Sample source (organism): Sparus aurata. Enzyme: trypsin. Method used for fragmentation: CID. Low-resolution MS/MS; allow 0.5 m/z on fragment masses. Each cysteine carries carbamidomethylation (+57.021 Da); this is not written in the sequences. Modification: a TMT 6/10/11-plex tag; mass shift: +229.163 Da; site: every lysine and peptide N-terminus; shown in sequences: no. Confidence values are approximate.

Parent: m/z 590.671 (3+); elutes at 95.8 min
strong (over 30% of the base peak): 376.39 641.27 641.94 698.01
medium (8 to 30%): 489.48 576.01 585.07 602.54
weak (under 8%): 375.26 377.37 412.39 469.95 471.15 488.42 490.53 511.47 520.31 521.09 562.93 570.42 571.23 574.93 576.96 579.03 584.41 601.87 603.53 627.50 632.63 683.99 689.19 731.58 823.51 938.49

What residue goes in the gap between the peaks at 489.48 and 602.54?
Taking the difference yields 113.06, in agreement with leucine or isoleucine (L/I), residue mass 113.08.

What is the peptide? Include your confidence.
LHDEVDTELLK (confidence 99%)

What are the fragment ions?
y1 (376.39), y2 (489.48), y3 (602.54), b5 (823.51), b5++ (412.39), b6++ (469.95), b7++ (520.31), b9++ (641.27), b10++ (698.01), b7-H2O++ (511.47), b8-H2O++ (576.01), b9-H2O++ (632.63), y1 M+1 (377.37), y2 M+1 (490.53), y3 M+1 (603.53)

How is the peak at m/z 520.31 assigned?
Peak at m/z 520.31, assigned b7++: the first 7 residues (LHDEVDT), charge 2+.